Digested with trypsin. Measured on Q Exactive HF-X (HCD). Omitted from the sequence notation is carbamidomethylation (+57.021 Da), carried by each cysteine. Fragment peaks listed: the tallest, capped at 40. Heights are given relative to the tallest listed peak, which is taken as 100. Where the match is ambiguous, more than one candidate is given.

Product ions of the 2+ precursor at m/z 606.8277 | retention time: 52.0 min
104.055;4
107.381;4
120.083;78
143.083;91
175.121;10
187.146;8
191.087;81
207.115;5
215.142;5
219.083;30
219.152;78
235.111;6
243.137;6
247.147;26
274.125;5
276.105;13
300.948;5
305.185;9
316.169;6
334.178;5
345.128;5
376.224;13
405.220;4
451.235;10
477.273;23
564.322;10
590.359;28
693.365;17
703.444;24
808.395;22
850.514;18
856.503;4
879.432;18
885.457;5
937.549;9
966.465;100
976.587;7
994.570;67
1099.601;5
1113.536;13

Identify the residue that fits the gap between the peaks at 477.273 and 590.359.
Observed difference: 113.086. Matching residue: leucine or isoleucine (L/I). Residue mass: 113.084.

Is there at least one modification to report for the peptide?
No, there is none to report.

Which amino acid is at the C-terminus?
K, that is, lysine.

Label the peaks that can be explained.
305.185 y3+, 376.224 y4+, 477.273 y5+, 590.359 y6+, 703.444 y7+, 850.514 y8+, 937.549 y9+, 994.570 y10+, 219.083 b2+, 276.105 b3+, 345.128 b4-H2O+, 191.087 a2+, 187.146 internal LT-CO, 207.115 internal SF-CO, 215.142 internal LT, 235.111 internal SF, 405.220 internal GSFL, 104.055 Imm-M, 120.083 Imm-F

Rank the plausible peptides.
SMGSFLLTAGTK
ID confidence: 99%

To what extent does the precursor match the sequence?
Compared with the calculated m/z (606.8183), the error amounts to +15.5 ppm.